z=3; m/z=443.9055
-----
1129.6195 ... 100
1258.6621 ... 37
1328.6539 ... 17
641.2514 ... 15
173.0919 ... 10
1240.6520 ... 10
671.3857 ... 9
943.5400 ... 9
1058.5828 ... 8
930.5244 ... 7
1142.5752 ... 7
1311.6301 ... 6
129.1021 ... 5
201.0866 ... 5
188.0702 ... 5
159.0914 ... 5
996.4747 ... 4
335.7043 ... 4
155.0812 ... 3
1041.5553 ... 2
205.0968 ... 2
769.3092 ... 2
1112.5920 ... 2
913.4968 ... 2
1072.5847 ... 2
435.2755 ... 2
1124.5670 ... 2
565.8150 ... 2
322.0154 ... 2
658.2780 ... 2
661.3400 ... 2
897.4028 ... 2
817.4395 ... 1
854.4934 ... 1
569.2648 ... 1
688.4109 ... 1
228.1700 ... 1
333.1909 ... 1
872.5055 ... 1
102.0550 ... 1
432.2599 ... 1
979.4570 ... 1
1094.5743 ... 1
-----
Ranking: {"AEAQLRTQRAW": "99%"}
PTMs: none | Source protein: Cytoplasmic tRNA 2-thiolation protein 2 (CTU2, Q2VPK5) | Location: 485-495 | Taxon: Homo sapiens
What each peak is:
imm(E) 102.0550
imm(W) 159.0914
a2 173.0919
b2 201.0866
y1 205.0968
y5 661.3400
y6 817.4395
y7-NH3 913.4968
y7 930.5244
y8-NH3 1041.5553
y8 1058.5828
y9-NH3 1112.5920
y9 1129.6195
y10-H2O 1240.6520
y10 1258.6621

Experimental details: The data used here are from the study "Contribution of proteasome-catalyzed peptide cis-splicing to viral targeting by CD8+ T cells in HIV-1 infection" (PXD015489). The sample material stems from Homo sapiens. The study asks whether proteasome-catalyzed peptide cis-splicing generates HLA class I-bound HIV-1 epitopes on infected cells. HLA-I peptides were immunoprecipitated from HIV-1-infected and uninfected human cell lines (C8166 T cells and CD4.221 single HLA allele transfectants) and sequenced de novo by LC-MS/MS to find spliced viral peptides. The peptides went into the measurement without being digested by a protease. Data acquired on Orbitrap Fusion Lumos.